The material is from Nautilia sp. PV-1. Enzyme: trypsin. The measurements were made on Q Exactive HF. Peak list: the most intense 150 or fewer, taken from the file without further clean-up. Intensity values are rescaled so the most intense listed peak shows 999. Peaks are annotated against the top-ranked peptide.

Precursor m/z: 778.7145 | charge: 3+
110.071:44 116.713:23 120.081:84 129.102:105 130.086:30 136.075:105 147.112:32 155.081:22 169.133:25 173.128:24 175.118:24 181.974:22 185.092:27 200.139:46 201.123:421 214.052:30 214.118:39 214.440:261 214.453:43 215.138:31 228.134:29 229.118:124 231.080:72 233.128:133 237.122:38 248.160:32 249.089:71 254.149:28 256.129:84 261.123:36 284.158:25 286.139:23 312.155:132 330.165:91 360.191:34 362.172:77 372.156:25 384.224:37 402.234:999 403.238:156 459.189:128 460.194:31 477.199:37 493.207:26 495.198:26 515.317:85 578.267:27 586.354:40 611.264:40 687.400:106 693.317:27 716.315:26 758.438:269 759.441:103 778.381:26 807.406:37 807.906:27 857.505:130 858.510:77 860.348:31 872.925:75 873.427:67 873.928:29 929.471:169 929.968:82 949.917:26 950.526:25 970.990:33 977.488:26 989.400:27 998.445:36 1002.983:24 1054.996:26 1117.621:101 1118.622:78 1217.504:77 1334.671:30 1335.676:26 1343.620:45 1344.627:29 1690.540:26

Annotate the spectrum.
110.071 imm(H), 129.102 y(1)-H2O+, 130.086 y(1)-NH3+, 136.075 imm(Y), 147.112 y(1)+, 155.081 int. PG, 201.123 a(2)+, 215.138 int. LT, 229.118 b(2)+, 231.080 int. TM[+15.9949]-H2O, 248.160 y(2)+, 249.089 int. TM[+15.9949], 256.129 int. PGT, 261.123 int. M[+15.9949]I, 312.155 b(3)-H2O+, 330.165 b(3)+, 360.191 int. PYV, 362.172 int. LTM[+15.9949], 384.224 y(4)-H2O+, 402.234 y(4)+, 403.238 y(4)+ isotope, 459.189 b(4)-H2O+, 460.194 b(4)-H2O+ isotope, 477.199 b(4)+, 515.317 y(5)+, 586.354 y(6)+, 687.400 y(7)+, 758.438 y(8)+, 759.441 y(8)+ isotope, 807.406 y(16)++, 807.906 y(16)++ isotope, 857.505 y(9)+, 858.510 y(9)+ isotope, 872.925 y(17)++, 873.427 y(17)++ isotope, 873.928 y(17)++ 2nd isotope, 929.471 y(18)++, 929.968 y(18)++ isotope, 970.990 y(19)-CH4SO++, 1002.983 y(19)++, 1117.621 y(11)+, 1118.622 y(11)+ isotope, 1217.504 b(11)+, 1334.671 y(13)+, 1335.676 y(13)+ isotope

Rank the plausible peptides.
DLTM[+15.9949]IMAAHGC[+57.0215]PYVATAIPGTK
ID confidence: high